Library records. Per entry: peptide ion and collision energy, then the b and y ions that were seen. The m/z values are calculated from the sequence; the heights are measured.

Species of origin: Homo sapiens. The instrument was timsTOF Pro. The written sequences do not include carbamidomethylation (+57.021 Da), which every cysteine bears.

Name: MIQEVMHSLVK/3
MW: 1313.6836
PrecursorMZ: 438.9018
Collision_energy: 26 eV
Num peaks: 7
446.297 8 y4+
535.787 95 y9++
583.356 53 y5+
601.301 100 b5+
714.397 48 y6+
813.465 71 y7+
1070.566 76 y9+

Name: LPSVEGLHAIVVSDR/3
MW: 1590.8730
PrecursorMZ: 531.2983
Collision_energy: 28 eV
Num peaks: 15
448.751 100 y8++
476.246 56 y4+
526.287 95 b5+
558.824 27 b11++
575.315 40 y5+
598.325 93 y11++
647.859 62 y12++
688.399 60 y6+
691.375 74 y13++
739.902 61 y14++
759.436 75 y7+
896.495 38 y8+
904.489 94 b9+
1009.579 45 y9+
1195.643 43 y11+

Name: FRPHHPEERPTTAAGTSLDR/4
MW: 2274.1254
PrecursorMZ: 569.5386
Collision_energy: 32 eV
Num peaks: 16
338.177 36 b5++
403.230 33 y3+
490.262 39 y4+
538.288 54 b4+
591.310 26 y5+
648.331 45 y6+
675.347 27 b5+
687.852 100 y13++
719.368 27 y7+
752.374 48 y14++
772.400 34 b6+
778.889 39 b13++
800.900 91 y15++
814.408 30 b14++
842.919 16 b15++
1089.553 27 y11+

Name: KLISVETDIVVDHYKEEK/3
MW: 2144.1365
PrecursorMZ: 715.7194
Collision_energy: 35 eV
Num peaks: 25
355.270 48 b3+
405.198 52 y3+
442.302 33 b4+
474.725 58 y7++
533.293 39 y4+
541.371 60 b5+
630.335 34 y10++
670.413 43 b6+
687.849 43 y11++
696.356 60 y5+
725.401 100 b13++
738.372 68 y12++
802.894 43 y13++
833.415 13 y6+
886.488 61 b8+
895.944 76 y15++
948.442 18 y7+
952.486 61 y16++
999.572 12 b9+
1009.028 66 y17++
1047.510 27 y8+
1098.641 54 b10+
1146.579 25 y9+
1197.709 13 b11+
1374.690 32 y11+

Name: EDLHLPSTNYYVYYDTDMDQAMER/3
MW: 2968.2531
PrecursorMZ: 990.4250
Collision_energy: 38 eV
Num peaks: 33
248.114 75 b4++
304.162 45 y2+
435.202 74 y3+
495.220 47 b4+
504.243 41 b9++
506.239 86 y4+
585.775 92 b10++
608.304 74 b5+
634.298 48 y5+
667.307 74 b11++
687.769 84 y11++
705.357 55 b6+
716.841 94 b12++
749.325 48 y6+
769.300 70 y12++
798.372 70 b13++
818.835 100 y13++
879.904 72 b14++
880.365 93 y7+
893.436 52 b8+
937.418 75 b15++
987.941 73 b16++
995.392 84 y8+
1007.479 38 b9+
1096.440 52 y9+
1168.489 16 b19++
1170.543 61 b10+
1211.467 40 y10+
1333.606 73 b11+
1374.530 38 y11+
1398.078 15 b23++
1432.674 37 b12+
1537.593 28 y12+

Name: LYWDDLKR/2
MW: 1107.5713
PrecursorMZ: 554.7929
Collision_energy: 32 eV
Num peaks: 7
277.155 19 b2+
303.214 33 y2+
416.298 36 y3+
531.325 45 y4+
646.352 14 y5+
832.431 100 y6+
995.495 23 y7+

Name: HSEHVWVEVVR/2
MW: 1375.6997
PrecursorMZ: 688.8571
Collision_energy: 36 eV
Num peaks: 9
354.141 37 b3+
373.256 40 y3+
590.268 77 b5+
601.367 81 y5+
787.446 79 y6+
886.515 100 y7+
1023.573 54 y8+
1152.616 65 y9+
1239.648 70 y10+

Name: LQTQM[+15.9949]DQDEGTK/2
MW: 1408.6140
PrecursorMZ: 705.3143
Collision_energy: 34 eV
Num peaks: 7
471.256 100 b4+
677.310 39 y6+
733.319 33 b6+
792.337 47 y7+
939.372 53 y8+
1067.431 43 y9+
1168.479 40 y10+

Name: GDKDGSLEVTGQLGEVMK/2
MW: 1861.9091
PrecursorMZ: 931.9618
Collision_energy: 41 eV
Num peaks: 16
301.151 46 b3+
377.222 80 y3+
416.178 66 b4+
473.199 30 b5+
560.231 100 b6+
563.286 38 y5+
673.315 32 b7+
802.358 48 b8+
861.450 30 y8+
901.426 46 b9+
962.498 44 y9+
1002.474 48 b10+
1061.566 14 y10+
1187.554 51 b12+
1190.609 19 y11+
1390.725 15 y13+

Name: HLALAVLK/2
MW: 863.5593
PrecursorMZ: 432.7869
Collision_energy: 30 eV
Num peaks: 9
251.150 26 b2+
260.197 21 y2+
322.187 24 b3+
359.265 28 y3+
430.302 35 y4+
435.271 42 b4+
506.309 100 b5+
605.377 35 b6+
614.424 32 y6+

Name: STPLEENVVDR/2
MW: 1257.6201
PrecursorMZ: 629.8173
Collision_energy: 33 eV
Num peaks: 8
389.214 29 y3+
488.283 65 y4+
528.266 30 b5+
602.326 29 y5+
731.368 55 y6+
860.411 100 y7+
973.495 28 y8+
1070.548 42 y9+

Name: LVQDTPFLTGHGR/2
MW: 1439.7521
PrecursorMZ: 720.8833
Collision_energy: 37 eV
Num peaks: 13
341.218 100 b3+
369.199 31 y3+
426.221 41 y4+
527.268 58 y5+
557.293 41 b5+
640.353 46 y6+
787.421 88 y7+
801.414 14 b7+
884.474 70 y8+
985.521 39 y9+
1100.548 75 y10+
1209.626 17 b11+
1228.607 39 y11+